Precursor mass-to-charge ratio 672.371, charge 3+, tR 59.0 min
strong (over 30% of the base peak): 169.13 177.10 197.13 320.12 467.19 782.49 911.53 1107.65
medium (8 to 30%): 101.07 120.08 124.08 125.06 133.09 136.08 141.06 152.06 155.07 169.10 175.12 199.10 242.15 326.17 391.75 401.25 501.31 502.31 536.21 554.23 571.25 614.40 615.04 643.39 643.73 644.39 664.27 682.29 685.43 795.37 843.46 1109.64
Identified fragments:
m/z 101.07: imm Q
m/z 120.08: imm F
m/z 169.10: int. PA
m/z 169.13: int. PV-CO
m/z 175.12: y1+
m/z 177.10: a1+
m/z 197.13: int. PV
m/z 242.15: int. QI
m/z 320.12: b2+
m/z 326.17: int. PVE
m/z 391.75: y7++
m/z 467.19: b3+
m/z 501.31: y4+
m/z 536.21: b4-H2O+
m/z 554.23: b4+
m/z 614.40: y5+
m/z 664.27: b5-H2O+
m/z 682.29: b5+
m/z 685.43: y6+
m/z 782.49: y7+
m/z 795.37: b6+
m/z 911.53: y8+
m/z 1107.65: y10+
Possible sequences: {"(cam)-FDFSQILPVEPAINVIR": 0.75}

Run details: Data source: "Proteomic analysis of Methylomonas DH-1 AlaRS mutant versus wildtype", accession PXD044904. The sample was sourced from Methylomonas sp. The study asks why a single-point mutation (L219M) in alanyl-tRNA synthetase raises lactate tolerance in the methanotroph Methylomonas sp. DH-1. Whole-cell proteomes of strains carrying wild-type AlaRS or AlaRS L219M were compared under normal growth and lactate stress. Sample conditions: strain: DH-1; material: cells; medium: nitrate mineral salts medium with 20% methane. The digest was prepared with trypsin. Mass spectrometer: Q Exactive Plus. Fragmentation method: HCD.